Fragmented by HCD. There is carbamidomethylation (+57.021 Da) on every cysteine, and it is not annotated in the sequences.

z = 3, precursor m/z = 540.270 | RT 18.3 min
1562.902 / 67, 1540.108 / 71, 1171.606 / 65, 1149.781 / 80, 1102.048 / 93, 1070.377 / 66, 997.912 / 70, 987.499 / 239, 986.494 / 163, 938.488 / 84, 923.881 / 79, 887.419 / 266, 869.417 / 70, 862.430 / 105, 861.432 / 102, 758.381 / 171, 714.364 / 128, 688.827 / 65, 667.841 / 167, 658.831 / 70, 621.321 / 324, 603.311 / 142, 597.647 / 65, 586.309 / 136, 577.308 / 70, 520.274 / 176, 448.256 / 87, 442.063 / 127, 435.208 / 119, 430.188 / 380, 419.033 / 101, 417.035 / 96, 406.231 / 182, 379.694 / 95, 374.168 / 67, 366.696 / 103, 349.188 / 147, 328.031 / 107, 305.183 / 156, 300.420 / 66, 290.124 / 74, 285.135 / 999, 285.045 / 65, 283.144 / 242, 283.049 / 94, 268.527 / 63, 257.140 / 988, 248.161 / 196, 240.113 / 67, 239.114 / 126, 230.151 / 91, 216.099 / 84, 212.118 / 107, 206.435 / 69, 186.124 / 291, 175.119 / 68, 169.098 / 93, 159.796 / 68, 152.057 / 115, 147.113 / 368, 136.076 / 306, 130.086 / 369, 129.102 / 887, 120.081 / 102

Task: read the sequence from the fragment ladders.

A precursor at m/z 540.270 with charge 3+ means a neutral mass of 1617.788 Da.

Starting from water plus a proton (19.018), the y series reads from the C-terminus:
y1 147.113: +128.095 = K
y2 248.161: +101.048 = T
y3 305.183: +57.022 = G
y4 406.231: +101.048 = T
y5 520.274: +114.043 = N
y6 621.321: +101.047 = T
y7 758.381: +137.060 = H
y8 887.419: +129.038 = E
y9 986.494: +99.075 = V
y11 1171.606: +185.112 = a gap (could be G + K, in either order)
From the last y ion to the whole peptide (MH+): 447.19 = unidentified residues

b series read N-terminus first; origin at a proton (1.007):
b2 285.135: +284.128 = a gap (could be F + H, in either order)
b? 861.432: +576.297 = unidentified residues

The complement of y 1171.606 lies 163.06 from b 285.135: Y

What the steps support is (284.128 Da)Y(185.112 Da)VEHTNTGTK; they leave the rest open.

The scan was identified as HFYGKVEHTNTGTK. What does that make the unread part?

The gap of 284.128 is HF, calculated 284.127.
The gap of 185.112 is GK, calculated 185.116.
Its calculated mass is 1617.790 Da, and the precursor gives 1617.788.

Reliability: 99%
Annotated peaks: imm(F) 120.081, y1-18 129.102, y1-17 130.086, imm(Y) 136.076, y1 147.113, int. GK 186.124, int. TN 216.099, y2-18 230.151, int. HT 239.114, y2 248.161, a2 257.140, b2 285.135, y3 305.183, int. YGK 349.188, b6(2+) 366.696, int. TNTG 374.168, y7(2+) 379.694, y4 406.231, b3-18 430.188, y8-18(2+) 435.208, int. YGKV 448.256, y5 520.274, y11-18(2+) 577.308, y11(2+) 586.309, y6-18 603.311, y6 621.321, y12-18(2+) 658.831, y12(2+) 667.841, y7 758.381, b7 861.432, b7 M+1 862.430, y8-18 869.417, y8 887.419, y9 986.494, y11 1171.606